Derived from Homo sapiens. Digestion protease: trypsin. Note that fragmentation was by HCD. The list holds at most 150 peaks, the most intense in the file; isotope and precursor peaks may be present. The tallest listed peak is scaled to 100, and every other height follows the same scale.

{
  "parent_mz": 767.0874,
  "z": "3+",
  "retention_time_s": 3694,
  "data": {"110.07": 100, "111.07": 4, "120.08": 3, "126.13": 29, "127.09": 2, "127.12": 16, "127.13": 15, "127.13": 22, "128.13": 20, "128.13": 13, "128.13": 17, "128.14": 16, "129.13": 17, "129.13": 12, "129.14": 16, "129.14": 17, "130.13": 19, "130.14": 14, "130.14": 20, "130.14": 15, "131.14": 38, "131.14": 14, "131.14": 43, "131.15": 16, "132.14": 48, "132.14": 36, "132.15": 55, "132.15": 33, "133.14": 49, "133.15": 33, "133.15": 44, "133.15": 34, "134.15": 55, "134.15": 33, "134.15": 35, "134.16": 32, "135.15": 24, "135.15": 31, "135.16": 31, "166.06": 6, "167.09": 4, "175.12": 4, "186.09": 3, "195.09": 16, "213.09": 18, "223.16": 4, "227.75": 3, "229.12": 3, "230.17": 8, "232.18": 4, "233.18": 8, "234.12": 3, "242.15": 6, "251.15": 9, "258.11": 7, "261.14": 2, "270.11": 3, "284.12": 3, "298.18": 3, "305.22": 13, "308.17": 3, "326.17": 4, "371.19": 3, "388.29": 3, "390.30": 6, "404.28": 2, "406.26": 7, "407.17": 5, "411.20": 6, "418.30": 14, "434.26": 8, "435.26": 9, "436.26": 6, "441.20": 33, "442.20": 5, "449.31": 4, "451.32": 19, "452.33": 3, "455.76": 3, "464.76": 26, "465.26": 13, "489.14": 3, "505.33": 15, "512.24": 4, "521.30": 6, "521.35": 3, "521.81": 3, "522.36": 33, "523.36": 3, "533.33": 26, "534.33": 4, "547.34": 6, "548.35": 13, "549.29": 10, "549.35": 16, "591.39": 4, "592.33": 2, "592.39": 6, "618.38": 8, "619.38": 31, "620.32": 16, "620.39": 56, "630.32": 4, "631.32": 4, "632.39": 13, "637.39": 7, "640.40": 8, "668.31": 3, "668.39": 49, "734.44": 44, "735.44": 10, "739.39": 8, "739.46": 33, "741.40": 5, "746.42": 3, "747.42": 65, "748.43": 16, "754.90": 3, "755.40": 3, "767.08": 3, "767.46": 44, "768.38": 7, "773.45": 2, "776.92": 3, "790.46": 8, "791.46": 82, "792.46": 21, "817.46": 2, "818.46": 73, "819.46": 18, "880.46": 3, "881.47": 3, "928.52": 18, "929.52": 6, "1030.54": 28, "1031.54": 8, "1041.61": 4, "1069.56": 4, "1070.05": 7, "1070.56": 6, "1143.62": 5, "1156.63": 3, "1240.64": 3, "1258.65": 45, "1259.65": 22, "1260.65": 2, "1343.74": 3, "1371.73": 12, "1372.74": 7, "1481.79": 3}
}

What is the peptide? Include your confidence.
{"(+304.21)-IDVDAPDIDIHGPDAK(+304.21)": 0.99}

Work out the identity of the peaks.
m/z 110.07: imm(H)
m/z 111.07: imm(H) M+1
m/z 126.13: reporter
m/z 127.12: reporter
m/z 127.13: reporter
m/z 127.13: reporter
m/z 128.13: reporter
m/z 128.13: reporter
m/z 128.13: reporter
m/z 128.14: reporter
m/z 129.13: reporter
m/z 129.13: reporter
m/z 129.14: reporter
m/z 129.14: reporter
m/z 130.13: reporter
m/z 130.14: reporter
m/z 130.14: reporter
m/z 130.14: reporter
m/z 131.14: reporter
m/z 131.14: reporter
m/z 131.14: reporter
m/z 131.15: reporter
m/z 132.14: reporter
m/z 132.14: reporter
m/z 132.15: reporter
m/z 132.15: reporter
m/z 133.14: reporter
m/z 133.15: reporter
m/z 133.15: reporter
m/z 133.15: reporter
m/z 134.15: reporter
m/z 134.15: reporter
m/z 134.15: reporter
m/z 134.16: reporter
m/z 135.15: reporter
m/z 135.15: reporter
m/z 135.16: reporter
m/z 167.09: internal-HG-28
m/z 195.09: internal-HG
m/z 213.09: internal-PD
m/z 223.16: internal-IH-28
m/z 229.12: internal-DI
m/z 251.15: internal-IH
m/z 270.11: internal-GPD
m/z 284.12: internal-DAP
m/z 305.22: whole tag
m/z 308.17: internal-IHG
m/z 326.17: internal-PDI
m/z 390.30: a1
m/z 407.17: internal-HGPD
m/z 418.30: b1
m/z 441.20: internal-PDID
m/z 442.20: internal-PDID M+1
m/z 451.32: y1
m/z 452.33: y1 M+1
m/z 455.76: y6-18^2+
m/z 464.76: y6^2+
m/z 465.26: y6^2+ M+1
m/z 505.33: a2
m/z 521.30: y7^2+
m/z 521.81: y7^2+ M+1
m/z 522.36: y2
m/z 523.36: y2 M+1
m/z 533.33: b2
m/z 534.33: b2 M+1
m/z 632.39: b3
m/z 637.39: y3
m/z 734.44: y4
m/z 735.44: y4 M+1
m/z 741.40: y11^2+
m/z 747.42: b4
m/z 748.43: b4 M+1
m/z 754.90: b11^2+
m/z 755.40: b11^2+ M+1
m/z 767.08: p^3+
m/z 773.45: y5-18
m/z 776.92: y12^2+
m/z 790.46: a5
m/z 791.46: y5
m/z 792.46: y5 M+1
m/z 818.46: b5
m/z 819.46: b5 M+1
m/z 928.52: y6
m/z 929.52: y6 M+1
m/z 1030.54: b7
m/z 1031.54: b7 M+1
m/z 1041.61: y7
m/z 1143.62: b8
m/z 1156.63: y8
m/z 1240.64: b9-18
m/z 1258.65: b9
m/z 1259.65: b9 M+1
m/z 1260.65: b9 M+2
m/z 1343.74: a10
m/z 1371.73: b10
m/z 1372.74: b10 M+1
m/z 1481.79: y11

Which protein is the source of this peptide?
Neuroblast differentiation-associated protein AHNAK (AHNAK, Q09666), residues 3260 to 3275.